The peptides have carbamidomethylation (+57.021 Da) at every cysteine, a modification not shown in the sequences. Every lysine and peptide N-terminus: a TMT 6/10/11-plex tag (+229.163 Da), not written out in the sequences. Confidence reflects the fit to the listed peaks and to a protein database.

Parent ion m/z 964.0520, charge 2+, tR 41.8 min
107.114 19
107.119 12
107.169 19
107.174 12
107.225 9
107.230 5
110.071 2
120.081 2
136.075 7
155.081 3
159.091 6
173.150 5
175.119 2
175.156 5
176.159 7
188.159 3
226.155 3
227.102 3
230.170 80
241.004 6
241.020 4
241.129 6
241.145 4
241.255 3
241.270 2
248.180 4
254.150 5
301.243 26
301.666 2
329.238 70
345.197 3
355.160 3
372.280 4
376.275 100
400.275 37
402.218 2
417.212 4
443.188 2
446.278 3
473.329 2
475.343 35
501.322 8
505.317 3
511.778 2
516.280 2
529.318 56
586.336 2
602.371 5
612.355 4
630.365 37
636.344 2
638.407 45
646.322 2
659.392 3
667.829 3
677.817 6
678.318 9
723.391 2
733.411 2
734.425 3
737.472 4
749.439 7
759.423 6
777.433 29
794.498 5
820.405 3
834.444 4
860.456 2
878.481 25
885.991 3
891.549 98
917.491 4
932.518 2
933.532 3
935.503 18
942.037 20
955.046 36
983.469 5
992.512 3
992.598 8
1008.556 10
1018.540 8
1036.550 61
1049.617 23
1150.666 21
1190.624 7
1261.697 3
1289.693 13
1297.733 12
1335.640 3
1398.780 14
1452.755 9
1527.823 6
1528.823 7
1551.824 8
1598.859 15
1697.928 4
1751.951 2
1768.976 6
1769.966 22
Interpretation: VAETFTGTPGVYVK, 0.99
Modified residues: only the fixed ones
Precursor error: +1.4 ppm
Bond coverage: 13 of 13
Protein: ATP synthase subunit beta (atpD, A0A6P1ZNR4)
Location: 414-427
Precursor neutral mass: 1926.089 Da
Cleavage: one end was not made by the enzyme
Interpreted peaks: 120.081 -> F immonium | 136.075 -> Y immonium | 155.081 -> PG internal | 230.170 -> whole tag | 254.150 -> PGV internal | 301.243 -> a1 | 329.238 -> b1 | 372.280 -> a2 | 376.275 -> y1 | 400.275 -> b2 | 417.212 -> PGVY internal | 475.343 -> y2 | 501.322 -> a3 | 516.280 -> PGVYV internal | 529.318 -> b3 | 602.371 -> a4 | 612.355 -> b4-H2O | 630.365 -> b4 | 638.407 -> y3 | 737.472 -> y4 | 749.439 -> a5 | 759.423 -> b5-H2O | 777.433 -> b5 | 794.498 -> y5 | 878.481 -> b6 | 891.549 -> y6 | 917.491 -> b7-H2O | 935.503 -> b7 | 955.046 -> prec-H2O^2 | 992.598 -> y7 | 1008.556 -> a8 | 1018.540 -> b8-H2O | 1036.550 -> b8 | 1049.617 -> y8 | 1150.666 -> y9 | 1190.624 -> b10 | 1261.697 -> a11 | 1289.693 -> b11 | 1297.733 -> y10 | 1398.780 -> y11 | 1452.755 -> b12 | 1527.823 -> y12 | 1528.823 -> y12 13C | 1551.824 -> b13 | 1598.859 -> y13

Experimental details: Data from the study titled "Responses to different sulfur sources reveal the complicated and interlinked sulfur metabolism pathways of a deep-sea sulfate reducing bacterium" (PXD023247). Source species: Oceanidesulfovibrio marinus. Recorded for this sample: run type: fraction series; strain: CS1; material: cells. The peptides come from proteins digested with trypsin. MS2 spectra: HCD, acquired on Q Exactive Plus.